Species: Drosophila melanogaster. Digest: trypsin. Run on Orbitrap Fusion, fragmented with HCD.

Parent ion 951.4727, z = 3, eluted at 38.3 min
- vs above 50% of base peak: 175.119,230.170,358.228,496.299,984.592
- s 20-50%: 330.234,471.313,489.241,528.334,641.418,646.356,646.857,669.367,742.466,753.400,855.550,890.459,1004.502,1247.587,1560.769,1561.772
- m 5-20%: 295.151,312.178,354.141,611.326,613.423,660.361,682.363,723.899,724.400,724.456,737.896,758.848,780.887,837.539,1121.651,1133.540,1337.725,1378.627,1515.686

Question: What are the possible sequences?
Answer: {"(tmt)-QIGLTLEHTDHMNENHAADALHR": "99%"}

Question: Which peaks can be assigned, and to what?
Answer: [(175.12, "y1"), (230.17, "tag ion"), (295.15, "y2-17"), (312.18, "y2"), (330.23, "a1"), (354.14, "HTD internal"), (358.23, "b1"), (471.31, "b2"), (496.30, "y4"), (528.33, "b3"), (611.33, "y5"), (613.42, "a4"), (641.42, "b4"), (660.36, "b10-18(2+)"), (669.37, "b10(2+)"), (682.36, "y6"), (724.46, "b5-18"), (737.90, "b11(2+)"), (742.47, "b5"), (753.40, "y7"), (837.54, "b6-18"), (855.55, "b6"), (890.46, "y8"), (984.59, "b7"), (1004.50, "y9"), (1121.65, "b8"), (1133.54, "y10"), (1247.59, "y11"), (1337.73, "b10"), (1378.63, "y12"), (1515.69, "y13")]

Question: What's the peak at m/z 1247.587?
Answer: mz=1247.587; ion=y11; description=the last 11 residues (NENHAADALHR), charge 1+

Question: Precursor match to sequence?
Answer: Calculated m/z: 951.4735; error: -0.8 ppm.